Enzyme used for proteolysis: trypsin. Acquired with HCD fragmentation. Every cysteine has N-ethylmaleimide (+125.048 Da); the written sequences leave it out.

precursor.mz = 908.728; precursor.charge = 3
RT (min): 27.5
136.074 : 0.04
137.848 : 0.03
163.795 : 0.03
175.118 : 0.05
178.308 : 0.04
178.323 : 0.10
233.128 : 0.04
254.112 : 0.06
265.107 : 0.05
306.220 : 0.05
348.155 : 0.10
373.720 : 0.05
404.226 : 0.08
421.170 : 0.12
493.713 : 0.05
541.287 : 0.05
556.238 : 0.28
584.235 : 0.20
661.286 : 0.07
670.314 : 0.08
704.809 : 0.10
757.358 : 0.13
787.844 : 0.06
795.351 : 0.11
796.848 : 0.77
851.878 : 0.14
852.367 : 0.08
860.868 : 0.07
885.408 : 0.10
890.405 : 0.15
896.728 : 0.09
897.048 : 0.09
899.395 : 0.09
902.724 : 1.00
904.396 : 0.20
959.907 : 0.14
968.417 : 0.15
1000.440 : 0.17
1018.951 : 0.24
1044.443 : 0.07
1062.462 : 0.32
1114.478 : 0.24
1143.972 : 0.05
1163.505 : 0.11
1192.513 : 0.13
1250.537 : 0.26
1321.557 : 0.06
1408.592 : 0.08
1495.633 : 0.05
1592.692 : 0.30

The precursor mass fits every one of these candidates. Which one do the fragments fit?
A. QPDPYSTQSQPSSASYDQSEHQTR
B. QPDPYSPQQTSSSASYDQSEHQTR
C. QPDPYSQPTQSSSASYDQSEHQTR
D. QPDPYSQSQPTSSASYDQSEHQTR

The peptide is QPDPYSTQSQPSSASYDQSEHQTR (A). Matched fragment ions of the b and y series: 22 for A, 17 for B, 17 for C and 17 for D.

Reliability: 99%
Peaks accounted for: 902.724: precursor-H2O+++, 796.848: y14++, 1062.462: y19++, 1592.692: y14, 1250.537: y10, 1018.951: y18++, 1114.478: b10-H2O, 904.396: y16++, 584.235: b5-NH3, 1000.440: y8, 968.417: y17++, 959.907: y17-NH3++, 851.878: y15-H2O++, 757.358: y6, 1192.513: y21++, 421.170: b4-NH3, 795.351: y21+++, 1163.505: y9, 704.809: y12++, 885.408: y7, 348.155: int PYS, 899.395: b8-H2O, 1408.592: y12, 670.314: y5, 404.226: y3, 852.367: y15-NH3++, 860.868: y15++, 661.286: y11++, 787.844: y14-H2O++, 1321.557: y11, 541.287: y4, 1495.633: y13, 175.118: y1, 136.074: immonium Y